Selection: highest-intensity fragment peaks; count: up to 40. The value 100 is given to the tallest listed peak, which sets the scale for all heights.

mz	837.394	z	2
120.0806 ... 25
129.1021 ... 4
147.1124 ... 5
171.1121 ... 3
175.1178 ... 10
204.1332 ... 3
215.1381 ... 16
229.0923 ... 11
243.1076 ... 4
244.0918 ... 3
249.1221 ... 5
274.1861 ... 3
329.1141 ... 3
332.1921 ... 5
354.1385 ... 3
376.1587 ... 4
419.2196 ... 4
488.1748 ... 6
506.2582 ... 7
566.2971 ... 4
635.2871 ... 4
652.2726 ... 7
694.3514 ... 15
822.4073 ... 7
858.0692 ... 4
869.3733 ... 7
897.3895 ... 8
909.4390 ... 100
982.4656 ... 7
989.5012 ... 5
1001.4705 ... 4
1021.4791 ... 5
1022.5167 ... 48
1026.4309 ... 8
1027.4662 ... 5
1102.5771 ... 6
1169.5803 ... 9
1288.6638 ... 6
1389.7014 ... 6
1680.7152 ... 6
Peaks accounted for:
y(1)+ 175.12
y(2)+ 274.19
y(4)+ 566.30
y(6)+ 694.35
y(7)+ 822.41
y(8)+ 909.44
y(9)+ 1022.52
y(10)+ 1169.58
b(5)+ 652.27
b(4)-NH3+ 488.17
a(2)+ 249.12
internal-NN 229.09
internal-EN 244.09
internal-NNF 376.16
immonium F 120.08
Likeliest peptide: FENNFISQGAYEVR
Match probability: 90%
Other candidates: none in contention
Modifications: none
Elemental formula: C75H108N20O24
Theoretical neutral mass: 1672.7845 Da
Order not shown by the fragments: F1-N4, G9-A10, Y11-E12

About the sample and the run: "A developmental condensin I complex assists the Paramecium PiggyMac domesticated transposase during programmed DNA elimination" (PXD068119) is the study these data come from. Sampled organism(s): Paramecium tetraurelia. Cleaved with trypsin. For these measurements the instrument was timsTOF Pro 2.